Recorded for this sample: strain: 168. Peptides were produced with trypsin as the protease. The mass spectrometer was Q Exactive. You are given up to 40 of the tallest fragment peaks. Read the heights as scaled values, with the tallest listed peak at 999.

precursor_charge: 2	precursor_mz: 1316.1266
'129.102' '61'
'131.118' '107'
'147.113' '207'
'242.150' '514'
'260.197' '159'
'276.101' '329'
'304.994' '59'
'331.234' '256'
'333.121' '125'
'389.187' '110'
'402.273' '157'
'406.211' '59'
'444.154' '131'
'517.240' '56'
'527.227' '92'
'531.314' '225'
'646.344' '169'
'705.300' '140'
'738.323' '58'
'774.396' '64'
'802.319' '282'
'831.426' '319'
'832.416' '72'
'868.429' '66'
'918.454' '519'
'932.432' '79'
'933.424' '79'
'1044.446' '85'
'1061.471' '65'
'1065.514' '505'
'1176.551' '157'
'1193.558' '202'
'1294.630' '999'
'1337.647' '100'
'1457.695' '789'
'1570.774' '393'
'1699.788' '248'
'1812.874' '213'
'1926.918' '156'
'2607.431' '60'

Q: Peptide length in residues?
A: Its length is 23 residues.

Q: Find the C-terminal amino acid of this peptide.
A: Lysine [K].

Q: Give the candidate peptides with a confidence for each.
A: LQM(+15.99)QGMNLELYTQFSGQDEAALK, 0.98

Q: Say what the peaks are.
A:
mz,ion
129.102,y1-H2O
147.113,y1
242.150,b2
260.197,y2
276.101,internal-QM(+15.99)
331.234,y3
333.121,internal-M(+15.99)QG
389.187,b3
402.273,y4
517.240,b4
531.314,y5
646.344,y6
705.300,b6
774.396,y7
802.319,b7-NH3
831.426,y8
868.429,b8-CH4SO
918.454,y9
932.432,b8
1044.446,b9-NH3
1061.471,b9
1065.514,y10
1176.551,y11-NH3
1193.558,y11
1294.630,y12
1337.647,b11
1457.695,y13
1570.774,y14
1699.788,y15
1812.874,y16
1926.918,y17

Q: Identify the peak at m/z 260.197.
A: You are looking at y2 at m/z 260.197, which corresponds to the last 2 residues (LK), charge 1+.

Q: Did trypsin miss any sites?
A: It has none.